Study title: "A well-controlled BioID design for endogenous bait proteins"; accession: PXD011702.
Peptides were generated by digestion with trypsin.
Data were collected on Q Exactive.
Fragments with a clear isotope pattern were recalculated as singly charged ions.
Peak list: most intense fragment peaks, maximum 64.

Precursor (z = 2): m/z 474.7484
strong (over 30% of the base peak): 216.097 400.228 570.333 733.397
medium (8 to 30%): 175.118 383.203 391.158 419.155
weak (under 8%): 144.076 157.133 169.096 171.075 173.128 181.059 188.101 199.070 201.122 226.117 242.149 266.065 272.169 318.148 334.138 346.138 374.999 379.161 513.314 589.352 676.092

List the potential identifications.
{"TNYGIPQR": "very high, 99%"}

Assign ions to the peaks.
175.118 -> y1, 188.101 -> a2, 199.070 -> b2-NH3, 216.097 -> b2, 226.117 -> internal PQ, 379.161 -> b3, 383.203 -> y3-NH3, 400.228 -> y3, 419.155 -> b4-NH3, 513.314 -> y4, 570.333 -> y5, 733.397 -> y6

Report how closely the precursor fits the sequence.
The theoretical value, m/z 474.7485, yields a relative error of -0.2 ppm.

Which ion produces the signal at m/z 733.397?
Ion y6 is the peak at m/z 733.397: the last 6 residues (YGIPQR), charge 1+.

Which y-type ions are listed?
y1, y3, y4, y5 and y6.